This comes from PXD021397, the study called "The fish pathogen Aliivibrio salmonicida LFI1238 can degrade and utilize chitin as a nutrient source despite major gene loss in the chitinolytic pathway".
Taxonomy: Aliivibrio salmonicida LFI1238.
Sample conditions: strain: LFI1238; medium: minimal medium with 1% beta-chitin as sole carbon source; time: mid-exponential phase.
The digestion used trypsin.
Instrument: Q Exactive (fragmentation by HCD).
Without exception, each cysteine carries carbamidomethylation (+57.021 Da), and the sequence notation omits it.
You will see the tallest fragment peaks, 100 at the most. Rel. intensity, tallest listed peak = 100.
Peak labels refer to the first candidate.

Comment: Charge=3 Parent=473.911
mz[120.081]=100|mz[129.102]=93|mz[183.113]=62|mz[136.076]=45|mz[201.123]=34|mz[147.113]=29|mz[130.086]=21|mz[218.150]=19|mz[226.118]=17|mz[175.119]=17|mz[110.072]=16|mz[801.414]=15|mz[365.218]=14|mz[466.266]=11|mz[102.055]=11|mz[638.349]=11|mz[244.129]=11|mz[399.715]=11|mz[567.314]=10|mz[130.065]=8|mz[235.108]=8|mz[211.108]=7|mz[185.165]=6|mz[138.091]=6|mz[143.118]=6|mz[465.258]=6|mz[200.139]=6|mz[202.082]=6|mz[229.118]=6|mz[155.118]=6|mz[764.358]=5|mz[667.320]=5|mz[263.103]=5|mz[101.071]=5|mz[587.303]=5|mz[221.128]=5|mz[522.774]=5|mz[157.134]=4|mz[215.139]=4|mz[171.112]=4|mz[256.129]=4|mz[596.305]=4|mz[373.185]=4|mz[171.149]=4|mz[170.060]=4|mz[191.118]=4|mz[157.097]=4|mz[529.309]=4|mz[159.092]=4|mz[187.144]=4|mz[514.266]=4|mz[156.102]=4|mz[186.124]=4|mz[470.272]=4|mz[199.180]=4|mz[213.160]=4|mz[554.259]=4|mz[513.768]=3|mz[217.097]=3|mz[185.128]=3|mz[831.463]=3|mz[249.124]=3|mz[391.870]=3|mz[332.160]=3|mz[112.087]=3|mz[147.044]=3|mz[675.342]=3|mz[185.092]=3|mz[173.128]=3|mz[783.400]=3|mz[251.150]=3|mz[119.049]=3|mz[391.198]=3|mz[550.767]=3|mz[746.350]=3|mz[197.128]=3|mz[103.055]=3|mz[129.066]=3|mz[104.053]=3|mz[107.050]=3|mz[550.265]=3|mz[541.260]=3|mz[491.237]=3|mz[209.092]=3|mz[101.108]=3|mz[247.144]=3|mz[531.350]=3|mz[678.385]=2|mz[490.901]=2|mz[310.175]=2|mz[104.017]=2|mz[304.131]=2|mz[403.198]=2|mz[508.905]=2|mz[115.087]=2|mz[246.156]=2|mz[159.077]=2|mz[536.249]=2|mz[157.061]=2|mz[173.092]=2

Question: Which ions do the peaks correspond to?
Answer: {"y1": 147.113, "y2": 218.150, "y3": 365.218, "y3^2": 183.113, "y4": 466.266, "y5": 567.314, "y6": 638.349, "y7": 801.414, "y8^2": 465.258, "y9^2": 522.774, "y10^2": 596.305, "b2": 229.118, "y1-H2O": 129.102, "y1-NH3": 130.086, "y2-H2O": 200.139, "y7-H2O": 783.400, "y9-H2O^2": 513.768, "y10-H2O^2": 587.303, "b2-H2O": 211.108, "b6-H2O": 764.358, "a1": 102.055, "a2": 201.123, "internal-AT": 173.092, "internal-TF-CO": 221.128, "internal-YA": 235.108, "internal-DK": 244.129, "internal-VF": 247.144, "internal-TF": 249.124, "internal-FD": 263.103, "internal-FDK": 391.198, "internal-FDKY": 554.259, "immonium K": 101.108, "immonium F": 120.081, "immonium Y": 136.076, "y9-H2O^2 isotope": 514.266}

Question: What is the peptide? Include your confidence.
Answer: EVFDKYATTFAK (99%)

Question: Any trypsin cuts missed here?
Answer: 1 missed, following K5.